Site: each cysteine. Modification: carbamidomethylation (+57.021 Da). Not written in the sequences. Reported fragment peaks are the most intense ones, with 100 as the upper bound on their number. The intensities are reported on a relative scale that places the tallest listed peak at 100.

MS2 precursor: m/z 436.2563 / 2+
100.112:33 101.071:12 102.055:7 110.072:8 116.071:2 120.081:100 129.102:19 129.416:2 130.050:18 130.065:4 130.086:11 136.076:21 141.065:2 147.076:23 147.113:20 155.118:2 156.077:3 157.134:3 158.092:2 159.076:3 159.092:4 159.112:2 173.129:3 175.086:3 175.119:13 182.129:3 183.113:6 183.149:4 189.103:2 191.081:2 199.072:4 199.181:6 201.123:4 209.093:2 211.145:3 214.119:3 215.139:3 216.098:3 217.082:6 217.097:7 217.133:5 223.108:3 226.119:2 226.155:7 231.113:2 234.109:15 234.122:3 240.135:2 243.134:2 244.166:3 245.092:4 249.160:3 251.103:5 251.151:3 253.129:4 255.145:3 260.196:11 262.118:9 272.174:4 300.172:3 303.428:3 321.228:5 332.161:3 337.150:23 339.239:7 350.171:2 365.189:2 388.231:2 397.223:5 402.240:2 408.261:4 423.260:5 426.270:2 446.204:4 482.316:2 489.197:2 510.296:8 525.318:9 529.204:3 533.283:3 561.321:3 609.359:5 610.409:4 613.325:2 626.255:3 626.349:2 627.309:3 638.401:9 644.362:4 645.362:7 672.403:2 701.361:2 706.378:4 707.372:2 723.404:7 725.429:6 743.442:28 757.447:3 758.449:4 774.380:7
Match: KPIWLSQ - very likely, 95%
Monoisotopic mass: 870.4963 Da | Backbone bonds with an ion: 5 of 6 | Protein match: CD5 antigen-like (CD5L, O43866) | Residues whose order the peaks leave open: K1-P2
Peak annotations: y1 = 147.08; y2 = 234.11; b2 = 226.16; b3 = 339.24; b4 = 525.32; b5 = 638.40; b6 = 725.43; y1-NH3 = 130.05; y2-H2O = 216.10; y2-NH3 = 217.08; b3-H2O = 321.23; a5 = 610.41; immonium Q = 101.07; immonium W = 159.09

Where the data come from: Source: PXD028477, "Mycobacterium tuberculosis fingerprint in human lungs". Species in the dataset: Homo sapiens and Mycobacterium tuberculosis H37Rv. Experimental condition: material: exhaled breath condensate; extract: total protein, trypsin digest. Digestion protease: trypsin. Mass spectrometer used: Q Exactive HF-X.